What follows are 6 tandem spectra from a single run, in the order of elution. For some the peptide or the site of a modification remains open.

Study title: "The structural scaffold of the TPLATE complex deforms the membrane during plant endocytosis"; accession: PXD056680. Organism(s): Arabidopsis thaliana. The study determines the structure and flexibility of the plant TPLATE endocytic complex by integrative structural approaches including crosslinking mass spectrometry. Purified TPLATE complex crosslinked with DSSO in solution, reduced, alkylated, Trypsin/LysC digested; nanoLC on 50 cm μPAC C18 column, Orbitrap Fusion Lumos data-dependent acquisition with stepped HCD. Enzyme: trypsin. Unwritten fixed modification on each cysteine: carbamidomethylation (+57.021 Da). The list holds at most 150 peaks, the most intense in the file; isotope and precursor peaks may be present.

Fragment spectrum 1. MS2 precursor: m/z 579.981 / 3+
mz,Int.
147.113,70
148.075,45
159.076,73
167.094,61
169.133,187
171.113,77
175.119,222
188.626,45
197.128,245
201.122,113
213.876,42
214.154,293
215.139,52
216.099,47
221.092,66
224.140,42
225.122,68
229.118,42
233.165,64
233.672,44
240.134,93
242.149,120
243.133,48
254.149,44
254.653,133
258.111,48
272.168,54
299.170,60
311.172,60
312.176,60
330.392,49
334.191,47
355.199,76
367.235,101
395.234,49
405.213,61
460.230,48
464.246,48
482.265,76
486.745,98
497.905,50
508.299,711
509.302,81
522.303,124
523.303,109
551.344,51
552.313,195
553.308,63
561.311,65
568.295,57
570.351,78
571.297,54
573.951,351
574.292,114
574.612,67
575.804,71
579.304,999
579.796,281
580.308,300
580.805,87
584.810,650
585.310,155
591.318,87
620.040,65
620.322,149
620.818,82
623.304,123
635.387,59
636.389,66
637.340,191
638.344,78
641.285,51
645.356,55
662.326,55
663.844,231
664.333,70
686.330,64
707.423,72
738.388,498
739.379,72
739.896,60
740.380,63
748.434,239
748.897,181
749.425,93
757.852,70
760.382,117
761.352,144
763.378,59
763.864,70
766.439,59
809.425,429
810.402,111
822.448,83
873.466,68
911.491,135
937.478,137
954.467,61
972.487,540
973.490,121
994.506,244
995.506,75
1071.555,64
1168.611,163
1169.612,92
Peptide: QLGLSAPVYATEPVHR
Posterior probability: 99%
Next best: none
Observed mass: 1736.921 Da
Matched peaks: 508.299 (y4), 584.810 (y10 2+), 972.487 (y8), 738.388 (y6), 809.425 (y7), 214.154 (a2), 197.128 (int(PV)), 748.434 (b8-H2O), 663.844 (y12 2+), 175.119 (y1), 552.313 (b6-H2O), 637.340 (y5), 169.133 (int(PV-CO)), 748.897 (y14 2+), 1168.611 (y10), 585.310 (y10 2+ isotope), 620.322 (y11 2+), 911.491 (b9-H2O), 254.653 (y4 2+), 973.490 (y8 isotope), 242.149 (b2), 201.122 (int(LS)), 486.745 (y8 2+), 749.425 (b8-NH3), 1169.612 (y10 isotope), 620.818 (y11 2+ isotope), 509.302 (y4 isotope), 638.344 (y5 isotope), 171.113 (int(LG)), 355.199 (int(SAPV)), 482.265 (b5-NH3), 159.076 (int(SA)), 575.804 (y10-H2O 2+), 225.122 (b2-NH3), 1071.555 (y9), 405.213 (y7 2+), 954.467 (y8-H2O), 312.176 (y2), 299.170 (b3), 739.896 (y14-H2O 2+), 766.439 (b8), 395.234 (b4-NH3), 224.140 (b2-H2O)

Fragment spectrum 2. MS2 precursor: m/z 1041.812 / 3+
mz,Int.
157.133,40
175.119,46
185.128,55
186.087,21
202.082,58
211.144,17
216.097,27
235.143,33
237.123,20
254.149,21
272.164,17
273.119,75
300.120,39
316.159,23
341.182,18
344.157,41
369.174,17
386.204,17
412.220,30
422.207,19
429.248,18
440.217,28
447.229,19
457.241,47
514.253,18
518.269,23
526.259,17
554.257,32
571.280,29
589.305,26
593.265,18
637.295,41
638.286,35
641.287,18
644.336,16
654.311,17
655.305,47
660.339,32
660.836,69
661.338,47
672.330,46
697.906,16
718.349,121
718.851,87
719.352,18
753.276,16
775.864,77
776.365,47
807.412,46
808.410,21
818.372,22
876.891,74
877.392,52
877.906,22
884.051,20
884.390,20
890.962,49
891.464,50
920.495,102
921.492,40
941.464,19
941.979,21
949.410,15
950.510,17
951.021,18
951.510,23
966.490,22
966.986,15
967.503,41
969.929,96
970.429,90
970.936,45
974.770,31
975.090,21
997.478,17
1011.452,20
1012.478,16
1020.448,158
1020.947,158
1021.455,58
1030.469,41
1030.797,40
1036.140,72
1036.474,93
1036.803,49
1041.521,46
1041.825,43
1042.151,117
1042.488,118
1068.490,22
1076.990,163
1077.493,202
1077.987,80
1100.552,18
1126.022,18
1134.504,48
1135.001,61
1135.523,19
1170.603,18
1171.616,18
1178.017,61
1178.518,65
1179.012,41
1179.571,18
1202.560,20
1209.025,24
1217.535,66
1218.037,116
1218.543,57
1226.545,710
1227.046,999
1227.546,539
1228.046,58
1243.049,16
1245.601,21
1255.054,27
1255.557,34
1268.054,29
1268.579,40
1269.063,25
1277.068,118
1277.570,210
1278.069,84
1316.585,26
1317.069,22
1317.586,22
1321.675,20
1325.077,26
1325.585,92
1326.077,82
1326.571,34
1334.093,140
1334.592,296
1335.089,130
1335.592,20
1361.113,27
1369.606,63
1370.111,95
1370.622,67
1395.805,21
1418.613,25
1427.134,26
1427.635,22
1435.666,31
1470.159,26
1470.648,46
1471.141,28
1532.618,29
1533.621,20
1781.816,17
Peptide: LASNANTPSDITGESDDDREDIFAAANSAR
Posterior probability: 99%
Next best: none
Observed mass: 3122.414 Da
Matched peaks: 1227.046 (y23 2+ isotope), 1226.545 (y23 2+), 1227.546 (y23 2+ 2nd isotope), 1334.592 (y25 2+ isotope), 1277.570 (y24 2+ isotope), 1077.493 (y20 2+ isotope), 1076.990 (y20 2+), 1020.448 (y19 2+), 1020.947 (y19 2+ isotope), 1334.093 (y25 2+), 1335.089 (y25 2+ 2nd isotope), 718.349 (y13 2+), 1277.068 (y24 2+), 1218.037 (y23-NH3 2+), 920.495 (y9), 969.929 (y18 2+), 1370.111 (y26 2+ isotope), 1036.474 (parent-NH3 3+ isotope), 1325.585 (y25-NH3 2+), 970.429 (y18 2+ isotope), 718.851 (y13 2+ isotope), 1278.069 (y24 2+ 2nd isotope), 1326.077 (y25-NH3 2+ isotope), 1077.987 (y20 2+ 2nd isotope), 775.864 (y14 2+), 273.119 (int(ASN)), 876.891 (y16 2+), 1036.140 (parent-NH3 3+), 660.836 (y12 2+), 1370.622 (y26 2+ 2nd isotope), 1217.535 (y23-H2O 2+), 1178.518 (y22 2+ isotope), 1369.606 (y26 2+), 1135.001 (y21 2+ isotope), 1178.017 (y22 2+), 202.082 (int(SN)), 1228.046 (y23 2+ 3rd isotope), 1021.455 (y19 2+ 2nd isotope), 1218.543 (y23-NH3 2+ isotope), 185.128 (b2), 877.392 (y16 2+ isotope), 1036.803 (parent-NH3 3+ 2nd isotope), 1134.504 (y21 2+), 776.365 (y14 2+ isotope), 457.241 (b5), 655.305 (b7-NH3), 661.338 (y12 2+ isotope), 672.330 (b7), 175.119 (y1), 1470.648 (y28 2+ isotope), 807.412 (y8), 970.936 (y18 2+ 2nd isotope), 344.157 (int(ASNA)), 1179.012 (y22 2+ 2nd isotope), 921.492 (y9 isotope), 157.133 (a2), 300.120 (int(PSD)), 1326.571 (y25-NH3 2+ 2nd isotope), 660.339 (y7), 554.257 (b6-NH3), 1268.054 (b24 2+), 571.280 (b6), 1471.141 (y28 2+ 2nd isotope), 440.217 (b5-NH3), 216.097 (int(NT)), 1325.077 (y25-H2O 2+), 589.305 (y6), 1470.159 (y28 2+), 316.159 (y3-NH3), 518.269 (y5), 254.149 (b3-H2O), 186.087 (int(NA)), 808.410 (y8 isotope), 1335.592 (y25 2+ 3rd isotope), 1011.452 (y19-H2O 2+), 447.229 (y4), 429.248 (a5), 514.253 (int(PSDIT)), 719.352 (y13 2+ 2nd isotope), 369.174 (b4-NH3), 386.204 (b4), 654.311 (b7-H2O), 272.164 (b3), 644.336 (a7)

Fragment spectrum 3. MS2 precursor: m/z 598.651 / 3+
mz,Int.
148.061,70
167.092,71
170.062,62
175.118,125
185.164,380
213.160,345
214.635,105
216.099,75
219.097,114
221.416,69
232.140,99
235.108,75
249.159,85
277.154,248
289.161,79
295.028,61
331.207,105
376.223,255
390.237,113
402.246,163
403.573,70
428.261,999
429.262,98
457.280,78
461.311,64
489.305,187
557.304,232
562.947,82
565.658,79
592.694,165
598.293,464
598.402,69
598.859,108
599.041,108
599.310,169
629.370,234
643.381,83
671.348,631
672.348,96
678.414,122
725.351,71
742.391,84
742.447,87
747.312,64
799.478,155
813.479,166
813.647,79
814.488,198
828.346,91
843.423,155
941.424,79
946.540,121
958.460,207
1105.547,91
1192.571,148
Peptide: VLYLLSFDTANEPVGR
Posterior probability: 99%
Next best: none
Observed mass: 1792.931 Da
Matched peaks: 428.261 (y4), 671.348 (y6), 185.164 (a2), 213.160 (b2), 376.223 (b3), 277.154 (int(LY)), 557.304 (y5), 958.460 (y9), 489.305 (b4), 843.423 (y8), 1192.571 (y11), 175.118 (y1), 390.237 (int(LYL)), 331.207 (y3), 214.635 (y4 2+), 232.140 (y2), 429.262 (y4 isotope), 672.348 (y6 isotope), 249.159 (int(LY-CO)), 742.391 (y7), 941.424 (y9-NH3), 235.108 (int(SF)), 725.351 (y7-NH3), 461.311 (a4)

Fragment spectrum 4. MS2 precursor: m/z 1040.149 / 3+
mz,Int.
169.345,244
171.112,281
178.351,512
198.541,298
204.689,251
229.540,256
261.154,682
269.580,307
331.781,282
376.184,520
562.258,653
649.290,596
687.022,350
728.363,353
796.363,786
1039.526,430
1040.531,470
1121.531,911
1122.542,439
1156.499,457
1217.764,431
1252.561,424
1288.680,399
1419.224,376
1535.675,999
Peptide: ATNNPYYANFINSLGGGDQPDIFSWDNK
Posterior probability: 90%
Next best: none
Observed mass: 3117.425 Da
Matched peaks: 1535.675 (y14), 1121.531 (y9), 796.363 (y6), 261.154 (y2), 562.258 (y4), 649.290 (y5), 376.184 (y3), 1156.499 (b10), 1122.542 (y9 isotope), 1252.561 (b11-NH3), 171.112 (int(LG))

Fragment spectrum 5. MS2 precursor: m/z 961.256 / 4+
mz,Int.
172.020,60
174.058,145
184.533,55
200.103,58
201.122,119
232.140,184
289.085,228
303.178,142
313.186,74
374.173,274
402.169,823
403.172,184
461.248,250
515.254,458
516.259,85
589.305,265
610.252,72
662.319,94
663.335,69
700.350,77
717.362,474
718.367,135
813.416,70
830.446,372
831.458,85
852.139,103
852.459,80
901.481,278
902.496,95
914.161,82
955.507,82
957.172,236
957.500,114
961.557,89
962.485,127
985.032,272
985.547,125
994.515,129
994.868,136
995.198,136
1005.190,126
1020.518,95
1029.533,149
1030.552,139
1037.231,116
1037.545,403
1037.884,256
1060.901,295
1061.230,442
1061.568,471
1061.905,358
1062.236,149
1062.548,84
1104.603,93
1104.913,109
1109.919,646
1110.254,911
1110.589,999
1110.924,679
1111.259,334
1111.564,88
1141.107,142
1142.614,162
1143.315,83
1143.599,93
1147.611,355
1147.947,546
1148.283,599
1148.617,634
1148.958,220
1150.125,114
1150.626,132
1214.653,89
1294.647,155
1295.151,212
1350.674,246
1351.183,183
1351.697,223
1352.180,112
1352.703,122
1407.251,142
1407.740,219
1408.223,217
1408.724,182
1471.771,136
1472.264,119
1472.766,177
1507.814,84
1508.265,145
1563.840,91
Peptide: [Acetyl]-MDILFAQIQADLRSNDALRQSSALLQALQQSAAGR
Posterior probability: 99%
Next best: none
Observed mass: 3840.995 Da
Matched peaks: 1110.589 (y31 3+ 2nd isotope), 1110.254 (y31 3+ isotope), 402.169 (b3), 1110.924 (y31 3+ 3rd isotope), 1109.919 (y31 3+), 1148.617 (y32 3+ 3rd isotope), 1148.283 (y32 3+ 2nd isotope), 1147.947 (y32 3+ isotope), 717.362 (y7), 1061.568 (y30 3+ 2nd isotope), 515.254 (b4), 1061.230 (y30 3+ isotope), 830.446 (y8), 1061.905 (y30 3+ 3rd isotope), 1147.611 (y32 3+), 1060.901 (y30 3+), 901.481 (y9), 374.173 (a3), 985.032 (y19 2+), 589.305 (y6), 461.248 (y5), 1350.674 (b24 2+), 289.085 (b2), 232.140 (y2), 403.172 (b3 isotope), 1351.183 (b24 2+ isotope), 1142.614 (y11), 1029.533 (y10), 174.058 (b1), 303.178 (y3), 1407.251 (b25 2+), 718.367 (y7 isotope), 994.515 (y28 3+), 1037.231 (y29 3+), 852.139 (y24 3+), 1020.518 (b18-H2O 2+), 662.319 (b5), 516.259 (b4 isotope), 914.161 (y26 3+), 700.350 (y7-NH3), 313.186 (int(AQI)), 813.416 (y8-NH3), 200.103 (int(AQ))

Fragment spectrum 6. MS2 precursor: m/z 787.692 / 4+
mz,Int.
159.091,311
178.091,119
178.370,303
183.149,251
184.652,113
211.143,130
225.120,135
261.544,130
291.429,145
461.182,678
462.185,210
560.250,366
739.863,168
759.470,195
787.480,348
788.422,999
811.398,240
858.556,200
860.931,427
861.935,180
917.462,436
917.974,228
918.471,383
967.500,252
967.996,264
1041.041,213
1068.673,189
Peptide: ELAHTDANVAYHLWVLVFPIVWVTLLK
Posterior probability: 60%
Next best: none of these (confidence 40%)
Observed mass: 3146.739 Da
Matched peaks: 917.462 (b16 2+), 860.931 (b15 2+), 159.091 (imm W), 183.149 (int(PI-CO)), 811.398 (b14 2+), 858.556 (y7), 759.470 (y6), 1068.673 (y9), 225.120 (b2-H2O), 211.143 (int(PI))